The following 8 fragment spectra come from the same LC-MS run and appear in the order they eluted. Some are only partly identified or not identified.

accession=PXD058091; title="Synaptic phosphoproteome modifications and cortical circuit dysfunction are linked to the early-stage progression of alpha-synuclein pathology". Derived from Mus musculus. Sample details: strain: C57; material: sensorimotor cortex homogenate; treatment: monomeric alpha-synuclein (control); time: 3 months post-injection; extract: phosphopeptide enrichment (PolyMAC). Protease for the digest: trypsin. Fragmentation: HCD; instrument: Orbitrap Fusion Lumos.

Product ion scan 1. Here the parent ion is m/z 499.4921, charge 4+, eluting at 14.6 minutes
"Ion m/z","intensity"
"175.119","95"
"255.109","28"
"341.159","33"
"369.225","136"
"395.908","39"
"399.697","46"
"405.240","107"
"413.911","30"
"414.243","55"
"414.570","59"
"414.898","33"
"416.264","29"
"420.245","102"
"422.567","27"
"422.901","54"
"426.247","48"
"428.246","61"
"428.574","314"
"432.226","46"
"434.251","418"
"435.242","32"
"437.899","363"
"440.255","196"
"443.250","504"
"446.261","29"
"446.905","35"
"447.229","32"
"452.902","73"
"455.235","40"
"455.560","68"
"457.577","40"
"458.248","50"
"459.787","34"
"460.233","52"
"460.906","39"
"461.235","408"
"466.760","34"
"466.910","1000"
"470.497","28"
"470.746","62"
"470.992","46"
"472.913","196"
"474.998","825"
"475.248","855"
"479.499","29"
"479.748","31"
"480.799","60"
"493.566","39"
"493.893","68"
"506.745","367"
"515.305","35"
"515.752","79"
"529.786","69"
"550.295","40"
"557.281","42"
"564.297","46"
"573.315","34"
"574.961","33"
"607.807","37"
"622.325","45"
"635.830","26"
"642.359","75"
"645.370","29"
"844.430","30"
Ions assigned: [(175.119, "y1 +R"), (416.264, "y3 +IQ"), (642.359, "y5 +PE"), (443.250, "y7 2+ +SR"), (550.295, "y9 2+ +VD"), (607.807, "y10 2+ +D"), (457.577, "y11 3+ +R"), (399.697, "b7-H3PO4 2+"), (506.745, "b9-H3PO4 2+"), (474.998, "precursor-H3PO4 4+"), (475.248, "precursor-H3PO4 4+ iso1")]
Putative peptide: ARTES(ph)RDVDSRPEIQR, weak / ART(ph)ESRDVDSRPEIQR, very weak
Neutral mass: 1993.939 Da

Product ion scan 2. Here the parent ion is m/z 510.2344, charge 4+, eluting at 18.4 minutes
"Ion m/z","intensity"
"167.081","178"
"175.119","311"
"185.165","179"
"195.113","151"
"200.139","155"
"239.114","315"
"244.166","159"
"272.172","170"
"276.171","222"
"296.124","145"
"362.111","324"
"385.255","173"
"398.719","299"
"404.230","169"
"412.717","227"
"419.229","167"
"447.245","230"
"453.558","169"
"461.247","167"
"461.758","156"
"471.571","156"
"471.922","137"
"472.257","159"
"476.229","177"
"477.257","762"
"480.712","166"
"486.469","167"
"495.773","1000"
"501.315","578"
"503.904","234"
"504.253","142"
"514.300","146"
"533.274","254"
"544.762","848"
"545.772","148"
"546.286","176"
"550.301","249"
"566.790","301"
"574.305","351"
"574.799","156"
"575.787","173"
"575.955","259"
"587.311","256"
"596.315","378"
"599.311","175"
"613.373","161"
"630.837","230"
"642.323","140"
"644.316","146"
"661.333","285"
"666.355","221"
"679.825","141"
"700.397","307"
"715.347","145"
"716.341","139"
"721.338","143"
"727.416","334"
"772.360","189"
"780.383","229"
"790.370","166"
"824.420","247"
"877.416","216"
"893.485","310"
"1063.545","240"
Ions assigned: [(501.315, "y4"), (727.416, "y6 +PE"), (544.762, "y9 2+ +PPS(ph)"), (276.171, "b2 +KF"), (404.230, "b3 +Q"), (533.274, "b4 +E"), (661.333, "b5 +Q"), (790.370, "b6 +E"), (398.719, "y7-H3PO4 2+"), (893.485, "y8-H3PO4"), (447.245, "y8-H3PO4 2+"), (495.773, "y9-H3PO4 2+"), (575.787, "y10-H3PO4 2+"), (772.360, "b6-H2O"), (362.111, "int PPS(ph)")]
Putative peptide: KFQEQEC(cam)PPS(ph)PEPTRK, very strong
Calculated monoisotopic mass: 2036.9027 Da | Neutral mass: 2036.908 Da | Order not fixed by the main ion series: K1-F2, P8-S10, P11-E12, P13-K16

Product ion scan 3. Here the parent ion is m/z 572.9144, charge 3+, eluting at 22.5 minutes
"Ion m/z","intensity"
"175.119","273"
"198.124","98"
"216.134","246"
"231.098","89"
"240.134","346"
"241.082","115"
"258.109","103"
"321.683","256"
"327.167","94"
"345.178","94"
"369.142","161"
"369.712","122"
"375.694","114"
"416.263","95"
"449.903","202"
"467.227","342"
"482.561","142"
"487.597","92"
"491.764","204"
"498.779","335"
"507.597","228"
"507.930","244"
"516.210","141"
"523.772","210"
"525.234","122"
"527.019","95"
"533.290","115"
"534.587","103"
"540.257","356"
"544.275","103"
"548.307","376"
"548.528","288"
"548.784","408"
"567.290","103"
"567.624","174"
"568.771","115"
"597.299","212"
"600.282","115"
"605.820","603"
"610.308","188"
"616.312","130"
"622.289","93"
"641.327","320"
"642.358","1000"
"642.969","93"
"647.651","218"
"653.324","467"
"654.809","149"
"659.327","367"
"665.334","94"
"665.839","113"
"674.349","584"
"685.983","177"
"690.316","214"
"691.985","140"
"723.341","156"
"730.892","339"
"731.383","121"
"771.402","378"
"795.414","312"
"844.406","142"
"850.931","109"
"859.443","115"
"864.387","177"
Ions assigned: [(175.119, "y1 +R"), (416.263, "y3 +QL"), (642.358, "y5 +PE"), (321.683, "y5 2+"), (771.402, "y6 +E"), (498.779, "y8 2+ +PK"), (690.316, "y11 2+ +SES(ph)"), (533.290, "y9-H3PO4 2+"), (641.327, "y11-H3PO4 2+"), (240.134, "b2-H3PO4"), (327.167, "b3-H3PO4"), (540.257, "precursor-H3PO4 3+"), (345.178, "int KSE")]
Putative peptide: (ac)-S(ph)KSES(ph)PKEPEQLR, very strong
Calculated monoisotopic mass: 1715.7169 Da | Neutral mass: 1715.721 Da | Order not fixed by the main ion series: S1-K2, S3-S5, P6-K7, P9-E10, Q11-L12

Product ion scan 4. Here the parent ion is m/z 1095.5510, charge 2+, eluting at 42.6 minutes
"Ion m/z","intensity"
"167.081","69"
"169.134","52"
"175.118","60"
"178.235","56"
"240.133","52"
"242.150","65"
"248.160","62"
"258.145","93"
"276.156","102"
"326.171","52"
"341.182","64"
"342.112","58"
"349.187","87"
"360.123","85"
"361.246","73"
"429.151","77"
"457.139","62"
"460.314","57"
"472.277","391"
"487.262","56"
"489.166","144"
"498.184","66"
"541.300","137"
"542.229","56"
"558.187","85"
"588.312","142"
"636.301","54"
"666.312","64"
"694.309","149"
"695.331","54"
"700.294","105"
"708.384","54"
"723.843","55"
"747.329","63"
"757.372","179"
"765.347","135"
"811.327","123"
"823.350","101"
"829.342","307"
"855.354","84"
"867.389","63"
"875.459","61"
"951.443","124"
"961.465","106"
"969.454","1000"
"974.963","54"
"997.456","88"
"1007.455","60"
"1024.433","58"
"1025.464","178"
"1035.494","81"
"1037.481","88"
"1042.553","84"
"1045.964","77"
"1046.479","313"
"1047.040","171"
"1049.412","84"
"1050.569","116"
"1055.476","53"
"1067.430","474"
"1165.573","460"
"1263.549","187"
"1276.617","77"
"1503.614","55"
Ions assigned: [(248.160, "y2 +TK"), (361.246, "y3 +L"), (460.314, "y4 +V"), (1042.553, "y9"), (974.963, "y18 2+"), (242.150, "b3 +IAG"), (875.459, "y17-H3PO4 2+"), (1050.569, "b12-H3PO4")]
Putative peptide: IAGTPGTGGRLS(ph)PENNQVLTK, moderate / IAGTPGT(ph)GGRLSPENNQVLTK, very weak
Neutral mass: 2189.087 Da

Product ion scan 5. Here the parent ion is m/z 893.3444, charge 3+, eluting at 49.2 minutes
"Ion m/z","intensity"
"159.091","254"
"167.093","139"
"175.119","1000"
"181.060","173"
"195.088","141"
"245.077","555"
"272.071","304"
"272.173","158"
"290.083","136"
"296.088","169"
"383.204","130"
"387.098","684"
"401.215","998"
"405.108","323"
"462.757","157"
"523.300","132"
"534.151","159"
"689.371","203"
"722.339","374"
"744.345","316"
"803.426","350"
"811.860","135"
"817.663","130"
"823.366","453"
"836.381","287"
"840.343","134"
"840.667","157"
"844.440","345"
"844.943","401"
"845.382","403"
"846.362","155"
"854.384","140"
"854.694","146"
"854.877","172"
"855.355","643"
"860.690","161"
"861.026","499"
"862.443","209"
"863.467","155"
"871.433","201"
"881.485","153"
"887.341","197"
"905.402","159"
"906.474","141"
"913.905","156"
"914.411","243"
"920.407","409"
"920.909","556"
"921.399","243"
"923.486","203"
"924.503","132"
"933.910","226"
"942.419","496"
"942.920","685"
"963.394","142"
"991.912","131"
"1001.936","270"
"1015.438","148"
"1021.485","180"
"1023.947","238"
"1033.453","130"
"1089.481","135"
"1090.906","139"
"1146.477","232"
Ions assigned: [(175.119, "y1 +R"), (401.215, "y3 +PE"), (1021.485, "y8"), (290.083, "b2 +EC(cam)"), (405.108, "b3 +D"), (534.151, "b4 +E"), (383.204, "y3-H2O"), (744.345, "y12-H3PO4 2+"), (845.382, "y14-H3PO4 2+"), (913.905, "y15-H3PO4 2+"), (942.419, "y16-H3PO4 2+"), (1023.947, "y17-H3PO4 2+"), (272.071, "b2-H2O"), (387.098, "b3-H2O"), (860.690, "precursor-H3PO4 3+"), (887.341, "precursor-H2O 3+"), (159.091, "Imm-W"), (914.411, "y15-H3PO4 2+ iso1"), (942.920, "y16-H3PO4 2+ iso1")]
Putative peptide: EC(cam)DEYGHSDSC(cam)WMPVRTS(ph)PER, strong / EC(cam)DEYGHSDSC(cam)WMPVRT(ph)SPER, very weak
Calculated monoisotopic mass: 2677.0033 Da | Neutral mass: 2677.011 Da | Order not fixed by the main ion series: E1-C2, Y5-M13, P14-S18, P19-E20

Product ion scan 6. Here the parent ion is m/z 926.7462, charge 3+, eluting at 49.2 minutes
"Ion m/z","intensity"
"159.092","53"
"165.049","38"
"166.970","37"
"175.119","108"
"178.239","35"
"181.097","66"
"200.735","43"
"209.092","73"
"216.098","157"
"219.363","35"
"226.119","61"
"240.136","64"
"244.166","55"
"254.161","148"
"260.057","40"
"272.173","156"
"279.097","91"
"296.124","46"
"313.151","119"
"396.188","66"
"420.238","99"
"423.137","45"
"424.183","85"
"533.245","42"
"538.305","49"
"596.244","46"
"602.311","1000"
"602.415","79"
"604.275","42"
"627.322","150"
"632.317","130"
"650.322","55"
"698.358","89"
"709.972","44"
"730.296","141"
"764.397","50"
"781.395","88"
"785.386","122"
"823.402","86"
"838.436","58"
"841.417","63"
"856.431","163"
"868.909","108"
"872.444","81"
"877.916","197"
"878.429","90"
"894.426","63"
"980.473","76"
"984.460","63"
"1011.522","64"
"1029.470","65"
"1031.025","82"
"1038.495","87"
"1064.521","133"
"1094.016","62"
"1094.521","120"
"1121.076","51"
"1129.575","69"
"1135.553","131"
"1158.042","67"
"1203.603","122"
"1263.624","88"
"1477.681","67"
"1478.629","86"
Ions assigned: [(175.119, "y1 +R"), (538.305, "y4 +SYL"), (764.397, "y6 +PE"), (1203.603, "y10"), (602.311, "y10 2+"), (279.097, "b2 +YD"), (650.322, "y5-NH3"), (1094.521, "y19-NH3 2+")]
Putative peptide: YDS(ph)QLSSNEEKVDPGERPESYLR, very weak / YDSQLS(ph)SNEEKVDPGERPESYLR, very weak / YDSQLSS(ph)NEEKVDPGERPESYLR, very weak
Neutral mass: 2777.217 Da

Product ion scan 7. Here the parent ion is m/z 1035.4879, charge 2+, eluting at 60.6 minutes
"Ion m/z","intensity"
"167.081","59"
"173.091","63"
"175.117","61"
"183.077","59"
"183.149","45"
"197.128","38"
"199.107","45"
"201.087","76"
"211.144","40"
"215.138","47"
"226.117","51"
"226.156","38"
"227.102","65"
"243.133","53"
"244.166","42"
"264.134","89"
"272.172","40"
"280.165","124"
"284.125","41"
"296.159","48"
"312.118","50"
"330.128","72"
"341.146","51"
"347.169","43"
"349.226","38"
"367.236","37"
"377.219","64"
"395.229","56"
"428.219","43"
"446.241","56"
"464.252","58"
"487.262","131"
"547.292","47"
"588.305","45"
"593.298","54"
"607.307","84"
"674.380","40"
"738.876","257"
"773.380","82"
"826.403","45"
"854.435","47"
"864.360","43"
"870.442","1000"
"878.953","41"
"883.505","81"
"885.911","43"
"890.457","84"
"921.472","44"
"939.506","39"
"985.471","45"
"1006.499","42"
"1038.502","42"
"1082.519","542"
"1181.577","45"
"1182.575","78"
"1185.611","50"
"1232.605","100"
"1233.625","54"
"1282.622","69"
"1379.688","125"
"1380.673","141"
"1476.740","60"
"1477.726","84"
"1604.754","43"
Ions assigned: [(175.117, "y1 +R"), (487.262, "y5"), (588.305, "y6 +T"), (773.380, "y9 +GGA"), (870.442, "y10 +P"), (985.471, "y11 +D"), (1082.519, "y12 +P"), (1181.577, "y13 +V"), (1282.622, "y14 +T"), (1379.688, "y15 +P"), (1476.740, "y16 +P"), (738.876, "y16 2+"), (593.298, "b6-H3PO4"), (890.457, "b9-H3PO4"), (173.091, "int AT"), (183.149, "int PL-CO"), (197.128, "int VP"), (199.107, "int PT"), (211.144, "int PL"), (296.159, "int PPT"), (395.229, "int PPTV"), (607.307, "int PPTVPD")]
Putative peptide: ESPLS(ph)PPTVPDPGGATPGSAR, weak / ES(ph)PLSPPTVPDPGGATPGSAR, weak
Neutral mass: 2068.961 Da

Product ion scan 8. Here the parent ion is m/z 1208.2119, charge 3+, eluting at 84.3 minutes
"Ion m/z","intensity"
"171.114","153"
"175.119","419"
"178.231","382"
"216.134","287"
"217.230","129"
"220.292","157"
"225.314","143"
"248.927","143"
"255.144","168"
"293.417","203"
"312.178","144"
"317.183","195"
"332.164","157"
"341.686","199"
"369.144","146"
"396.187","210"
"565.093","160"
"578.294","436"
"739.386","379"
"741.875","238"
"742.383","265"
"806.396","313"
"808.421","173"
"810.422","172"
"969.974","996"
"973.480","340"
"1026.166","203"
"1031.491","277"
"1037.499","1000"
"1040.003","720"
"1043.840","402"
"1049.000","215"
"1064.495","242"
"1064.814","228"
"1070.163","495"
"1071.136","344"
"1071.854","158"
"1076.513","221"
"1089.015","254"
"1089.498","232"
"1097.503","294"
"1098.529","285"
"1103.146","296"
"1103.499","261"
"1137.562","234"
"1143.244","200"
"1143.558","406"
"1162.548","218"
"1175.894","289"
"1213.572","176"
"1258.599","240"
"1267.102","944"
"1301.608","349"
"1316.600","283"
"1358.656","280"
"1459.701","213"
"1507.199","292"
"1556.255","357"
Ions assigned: [(175.119, "y1 +R"), (312.178, "y2 +H"), (1213.572, "y10"), (741.875, "y12 2+ +LR"), (806.396, "y13 2+ +E"), (969.974, "y16 2+ +PTE"), (216.134, "b2 +SK"), (317.183, "b3 +T"), (1089.498, "b10"), (1040.003, "y18-H3PO4 2+"), (1097.503, "y19-H3PO4 2+"), (1267.102, "y22-H3PO4 2+"), (808.421, "b8-NH3"), (396.187, "int PPSN"), (742.383, "y12 2+ iso1")]
Putative peptide: SKTPPSNLS(ph)PIEDAS(ph)PTEELRQAAEMEELHR, moderate / SKTPPS(ph)NLSPIEDAS(ph)PTEELRQAAEMEELHR, very weak
Neutral mass: 3621.614 Da